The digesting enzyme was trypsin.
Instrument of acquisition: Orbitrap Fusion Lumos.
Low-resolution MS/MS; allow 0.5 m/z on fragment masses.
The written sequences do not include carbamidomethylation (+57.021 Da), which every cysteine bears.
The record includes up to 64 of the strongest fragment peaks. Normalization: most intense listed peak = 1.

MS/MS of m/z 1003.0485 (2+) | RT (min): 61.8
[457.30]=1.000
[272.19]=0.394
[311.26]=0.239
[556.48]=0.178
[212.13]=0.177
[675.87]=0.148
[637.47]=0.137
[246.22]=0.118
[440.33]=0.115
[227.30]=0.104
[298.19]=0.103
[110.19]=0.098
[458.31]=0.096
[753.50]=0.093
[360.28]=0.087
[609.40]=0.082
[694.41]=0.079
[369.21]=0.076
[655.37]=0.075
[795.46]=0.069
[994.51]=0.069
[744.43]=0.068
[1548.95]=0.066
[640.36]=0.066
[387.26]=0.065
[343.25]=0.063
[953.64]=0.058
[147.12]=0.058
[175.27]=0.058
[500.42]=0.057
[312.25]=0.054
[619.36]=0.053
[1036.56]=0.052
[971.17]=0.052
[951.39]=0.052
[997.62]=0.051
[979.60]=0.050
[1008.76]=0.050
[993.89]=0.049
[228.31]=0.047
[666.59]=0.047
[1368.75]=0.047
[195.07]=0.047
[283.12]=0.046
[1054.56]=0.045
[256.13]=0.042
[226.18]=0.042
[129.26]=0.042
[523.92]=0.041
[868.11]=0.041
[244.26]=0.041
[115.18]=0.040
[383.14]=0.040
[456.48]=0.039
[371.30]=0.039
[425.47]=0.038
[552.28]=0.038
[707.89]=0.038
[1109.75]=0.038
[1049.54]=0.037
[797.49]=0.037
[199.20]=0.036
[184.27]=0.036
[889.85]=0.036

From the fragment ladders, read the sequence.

The uncharged mass of the precursor at m/z 1003.0485 (2+) is 2004.082 Da.

y ions read from the C-terminal end; the starting point is water plus a proton (19.018):
y1 147.12: +128.10 = K/Q
y2 246.22: +99.10 = V
y3 360.28: +114.06 = N
y4 457.30: +97.02 = P
y5 556.48: +99.18 = V
y6 655.37: +98.89 = V
y? 1008.76: +353.39 = an unassigned stretch
y? 1109.75: +100.99 = T
y? 1368.75: +259.00 = a gap (could be C(+57.02) + V, or K/Q + M, in either order)
Last y -> MH+ (whole peptide): 636.34 = an unassigned stretch

From the N-terminus, the b series, with one proton (1.007) as its origin:
b2 227.30: +226.29 = a gap (could be E + P, or L/I + L/I, in either order)
b3 298.19: +70.89 = A
b4 369.21: +71.02 = A
b5 500.42: +131.21 = M
b6 637.47: +137.05 = H
b7 694.41: +56.94 = G
b8 795.46: +101.05 = T
b10 997.62: +202.16 = a gap (could be A + M, or D + S, or T + T, in either order)
b11 1054.56: +56.94 = G
b? 1548.95: +494.39 = an unassigned stretch

Given the precursor mass, the b ion at 795.46 and the y ion at 1109.75 break bonds that are 100.89 apart: T
Given the precursor mass, the b ion at 1054.56 and the y ion at 655.37 break bonds that are 296.17 apart: an unassigned stretch

Partial sequence: [226.29 Da]AAMHGTTTG[296.17 Da]VVPNV(K/Q).

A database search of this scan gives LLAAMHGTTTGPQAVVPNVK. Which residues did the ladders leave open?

226.29 Da is LL, whose residues add up to 226.168.
296.17 Da is PQA, whose residues add up to 296.148.
Calculated mass 2004.083 Da; observed 2004.082 Da.

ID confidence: 0.99
Peak labels: {"y1": 147.12, "y2": 246.22, "y3": 360.28, "y4": 457.30, "y5": 556.48, "y6": 655.37, "y10": 1008.76, "y11": 1109.75, "y14": 1368.75, "y15++": 753.50, "b2": 227.30, "b3": 298.19, "b4": 369.21, "b5": 500.42, "b6": 637.47, "b7": 694.41, "b8": 795.46, "b10": 997.62, "b11": 1054.56, "b16": 1548.95, "y1-H2O": 129.26, "y3-NH3": 343.25, "y4-NH3": 440.33, "b6-H2O": 619.36, "b10-H2O": 979.60, "b11-H2O": 1036.56, "a2": 199.20, "a6": 609.40, "b14++ or y14-H2O++": 675.87, "Imm-H": 110.19, "y4 iso1": 458.31}